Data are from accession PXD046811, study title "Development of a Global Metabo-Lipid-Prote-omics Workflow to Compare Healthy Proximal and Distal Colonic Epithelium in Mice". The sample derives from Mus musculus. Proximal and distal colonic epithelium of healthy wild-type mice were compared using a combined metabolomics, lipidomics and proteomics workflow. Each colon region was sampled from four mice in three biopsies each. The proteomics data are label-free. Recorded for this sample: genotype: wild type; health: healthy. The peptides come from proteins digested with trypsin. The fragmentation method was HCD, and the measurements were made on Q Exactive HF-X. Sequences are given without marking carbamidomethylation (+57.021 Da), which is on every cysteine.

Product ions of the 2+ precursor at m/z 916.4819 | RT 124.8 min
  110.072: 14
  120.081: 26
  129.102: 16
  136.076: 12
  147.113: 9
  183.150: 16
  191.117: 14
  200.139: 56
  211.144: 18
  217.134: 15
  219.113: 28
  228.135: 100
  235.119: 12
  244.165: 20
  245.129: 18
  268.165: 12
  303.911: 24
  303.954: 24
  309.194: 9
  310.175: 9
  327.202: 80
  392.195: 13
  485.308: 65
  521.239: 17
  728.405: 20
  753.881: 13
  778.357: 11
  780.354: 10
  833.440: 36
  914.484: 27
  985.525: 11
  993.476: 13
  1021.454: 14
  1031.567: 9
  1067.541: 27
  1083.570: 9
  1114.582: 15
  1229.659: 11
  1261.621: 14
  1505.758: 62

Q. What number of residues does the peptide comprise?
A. 15 amino acid residues.

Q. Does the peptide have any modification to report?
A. None to report.

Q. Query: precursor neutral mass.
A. Result 1830.949 Da; calc: (m/z − 1.00728) × 2.

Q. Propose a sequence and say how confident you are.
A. NLVPFFEAWGWPIQK
Estimated confidence: 99%

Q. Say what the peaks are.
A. 228.135 b2, 327.202 b3, 485.308 y4, 1505.758 y12, 200.139 a2, 914.484 y7, 120.081 imm(F), 728.405 y6, 211.144 PI internal, 245.129 PF internal, 521.239 PFFE internal, 183.150 PI-CO internal, 129.102 y1-H2O, 217.134 PF-CO internal, 1114.582 y9, 1261.621 y10, 392.195 PFF internal, 985.525 y8, 778.357 PFFEAW internal, 309.194 b3-H2O, 310.175 b3-NH3, 147.113 y1

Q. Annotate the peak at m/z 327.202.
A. Peak m/z 327.202 -> b3: the first 3 residues (NLV), charge 1+.

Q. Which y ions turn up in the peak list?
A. y1, y4, y6, y7, y8, y9, y10 and y12.

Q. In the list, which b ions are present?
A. b2 and b3.

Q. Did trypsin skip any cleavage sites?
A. None present.